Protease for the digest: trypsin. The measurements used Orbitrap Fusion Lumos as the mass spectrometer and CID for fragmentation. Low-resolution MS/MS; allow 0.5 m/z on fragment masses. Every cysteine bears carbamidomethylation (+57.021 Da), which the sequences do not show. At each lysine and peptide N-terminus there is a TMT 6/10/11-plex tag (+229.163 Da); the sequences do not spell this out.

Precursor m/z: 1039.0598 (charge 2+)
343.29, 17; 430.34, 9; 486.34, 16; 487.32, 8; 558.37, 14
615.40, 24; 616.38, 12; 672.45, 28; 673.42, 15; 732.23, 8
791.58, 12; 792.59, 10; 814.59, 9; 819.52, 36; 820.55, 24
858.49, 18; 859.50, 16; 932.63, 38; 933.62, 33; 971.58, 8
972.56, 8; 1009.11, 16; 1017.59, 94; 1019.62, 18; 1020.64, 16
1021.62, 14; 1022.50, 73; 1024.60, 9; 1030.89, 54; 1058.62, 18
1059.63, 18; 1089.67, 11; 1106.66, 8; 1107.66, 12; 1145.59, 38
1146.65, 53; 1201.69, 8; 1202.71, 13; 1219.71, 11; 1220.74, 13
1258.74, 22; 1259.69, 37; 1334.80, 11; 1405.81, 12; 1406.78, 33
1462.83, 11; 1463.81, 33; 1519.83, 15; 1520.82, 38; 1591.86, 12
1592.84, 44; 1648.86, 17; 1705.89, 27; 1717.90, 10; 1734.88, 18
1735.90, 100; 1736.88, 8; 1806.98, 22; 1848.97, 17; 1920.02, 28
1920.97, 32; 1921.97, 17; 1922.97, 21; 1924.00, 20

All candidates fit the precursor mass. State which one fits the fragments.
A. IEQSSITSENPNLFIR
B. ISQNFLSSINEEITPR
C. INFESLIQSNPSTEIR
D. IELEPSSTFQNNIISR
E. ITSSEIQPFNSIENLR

Pick B, ISQNFLSSINEEITPR.

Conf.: 99%
Peaks accounted for: {"932.63": "b6", "1145.59": "y10", "819.52": "b5", "672.45": "b4", "820.55": "b5 isotope", "615.40": "y5", "1258.74": "y11", "1058.62": "y9", "1019.62": "b7", "1734.88": "y15", "858.49": "y7", "343.29": "b1", "486.34": "y4", "673.42": "b4 isotope", "1519.83": "y13", "558.37": "b3", "1202.71": "b9-NH3", "791.58": "a5", "1591.86": "b12", "1405.81": "y12", "616.38": "y5 isotope", "1089.67": "b8-NH3", "1462.83": "b11", "1219.71": "b9", "1717.90": "y15-NH3", "430.34": "b2", "1201.69": "b9-H2O", "971.58": "y8", "1106.66": "b8"}